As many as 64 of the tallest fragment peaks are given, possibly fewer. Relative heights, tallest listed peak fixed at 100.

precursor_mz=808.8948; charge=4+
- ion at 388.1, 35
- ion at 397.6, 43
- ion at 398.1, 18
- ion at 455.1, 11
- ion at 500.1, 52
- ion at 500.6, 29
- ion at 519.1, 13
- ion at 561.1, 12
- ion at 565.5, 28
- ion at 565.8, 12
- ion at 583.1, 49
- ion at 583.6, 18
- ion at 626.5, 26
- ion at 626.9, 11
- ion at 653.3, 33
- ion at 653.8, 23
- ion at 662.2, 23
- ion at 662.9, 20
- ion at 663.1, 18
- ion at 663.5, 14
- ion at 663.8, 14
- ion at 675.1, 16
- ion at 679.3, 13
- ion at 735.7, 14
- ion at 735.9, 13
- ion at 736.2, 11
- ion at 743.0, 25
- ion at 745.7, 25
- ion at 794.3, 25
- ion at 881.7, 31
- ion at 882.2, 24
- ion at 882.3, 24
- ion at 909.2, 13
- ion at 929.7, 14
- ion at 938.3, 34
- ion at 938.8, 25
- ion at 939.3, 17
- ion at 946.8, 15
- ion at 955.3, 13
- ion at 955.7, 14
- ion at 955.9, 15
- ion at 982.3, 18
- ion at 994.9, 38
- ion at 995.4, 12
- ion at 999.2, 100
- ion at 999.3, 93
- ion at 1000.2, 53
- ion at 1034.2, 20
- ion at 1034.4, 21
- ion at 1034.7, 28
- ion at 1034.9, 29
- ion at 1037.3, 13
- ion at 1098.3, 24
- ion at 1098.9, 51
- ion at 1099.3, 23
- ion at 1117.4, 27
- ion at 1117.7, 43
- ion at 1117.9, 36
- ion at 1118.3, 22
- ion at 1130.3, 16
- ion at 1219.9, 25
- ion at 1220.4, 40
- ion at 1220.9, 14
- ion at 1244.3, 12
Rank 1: [+304.2071]-FNK[+100.0160]DQQSAFYEILNMPNLNEEQR - 85% / anything else - 15%
Formula: C135[13C]7H215N35[15N]2O47S; Precursor error: +1.0 ppm; Matched intensity: 44%; Bonds covered: 12 of 22; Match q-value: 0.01; Protein match: Immunoglobulin G-binding protein A (spa, P38507); Taxon: Staphylococcus aureus; Neutral mass: 3231.550 Da
Assignments: 397.6 -> b3²⁺; 455.1 -> b4²⁺; 500.1 -> y8²⁺; 519.1 -> b5²⁺; 561.1 -> y4; 565.8 -> y9²⁺; 583.1 -> b6²⁺; 626.9 -> b7²⁺; 662.2 -> b8²⁺; 675.1 -> y5; 679.3 -> y11²⁺; 735.7 -> y12²⁺ or b9²⁺; 794.3 -> b3; 881.7 -> y14²⁺ or b11²⁺; 909.2 -> b4; 938.3 -> b12²⁺; 955.9 -> y15²⁺; 994.9 -> b13²⁺; 999.2 -> y8; 1034.9 -> y17²⁺; 1037.3 -> b5; 1098.9 -> y18²⁺; 1117.7 -> b15²⁺; 1130.3 -> y9; 1220.4 -> y20²⁺; 1244.3 -> y10

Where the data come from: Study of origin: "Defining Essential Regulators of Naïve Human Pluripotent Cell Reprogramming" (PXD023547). Sample organism: Homo sapiens. Recorded for this sample: material: pluripotent stem cell chromatin; extract: anti-PCGF3+5 chromatin immunoprecipitation (RIME). Proteins were cut into peptides with trypsin. Fragmentation was carried out by CID, with Orbitrap Fusion Lumos as the instrument. Fragments were measured at unit resolution, so match them within 0.5 m/z.